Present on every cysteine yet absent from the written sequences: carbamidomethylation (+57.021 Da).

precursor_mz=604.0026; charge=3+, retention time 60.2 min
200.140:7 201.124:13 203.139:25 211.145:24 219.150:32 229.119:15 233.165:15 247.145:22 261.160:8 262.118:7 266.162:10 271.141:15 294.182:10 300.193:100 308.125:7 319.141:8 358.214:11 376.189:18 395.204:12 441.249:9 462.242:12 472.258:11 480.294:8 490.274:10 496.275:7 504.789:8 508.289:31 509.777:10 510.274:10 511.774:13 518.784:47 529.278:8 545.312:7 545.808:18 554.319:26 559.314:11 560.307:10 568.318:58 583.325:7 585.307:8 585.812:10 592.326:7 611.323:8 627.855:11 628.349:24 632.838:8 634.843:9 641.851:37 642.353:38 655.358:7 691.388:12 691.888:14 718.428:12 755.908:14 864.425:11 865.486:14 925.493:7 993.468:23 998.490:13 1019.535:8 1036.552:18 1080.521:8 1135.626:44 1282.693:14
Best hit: HKEIPLFNGVFVEPAL
Match confidence: very high, 99%
Next best: none in contention
Chemical formula: C87H132N20O22
Calculated mass: 1808.9825 Da
Explained intensity: 75%
Backbone bonds with an ion: 12 of 15
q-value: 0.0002
Protein's organism: Galleria mellonella
Precursor neutral mass: 1808.986 Da
Residues whose order the peaks leave open: H1-K2, P5-L6, A15-L16
Peak identities:
mz,ion
201.124,int(VE-CO)
203.139,y2
211.145,int(IP)
219.150,int(VF-CO)
229.119,int(VE)
233.165,int(LF-CO)
247.145,int(VF)
261.160,int(LF)
262.118,int(FN)
266.162,b2
271.141,int(NGV)
300.193,y3
319.141,int(FNG)
358.214,int(PLF)
376.189,int(FVE)
395.204,b3
472.258,int(PLFN)
480.294,a4
490.274,b8^2
508.289,b4
509.777,b9-H2O^2
510.274,b9-NH3^2
518.784,b9^2
529.278,int(PLFNG)
559.314,b10-H2O^2
568.318,b10^2
628.349,int(PLFNGV)
641.851,b11^2
642.353,b11^2 M+1
691.388,b12^2
691.888,b12^2 M+1
718.428,b6
755.908,b13^2
865.486,b7
1019.535,b9-NH3
1036.552,b9
1135.626,b10
1282.693,b11

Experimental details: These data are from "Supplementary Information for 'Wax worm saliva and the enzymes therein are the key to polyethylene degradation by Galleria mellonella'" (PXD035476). In terms of species, the sample is from Galleria mellonella. Sample conditions: material: saliva; time: larva; medium: beeswax. Proteolysis was carried out with trypsin. Mass spectrometer used: Q Exactive HF.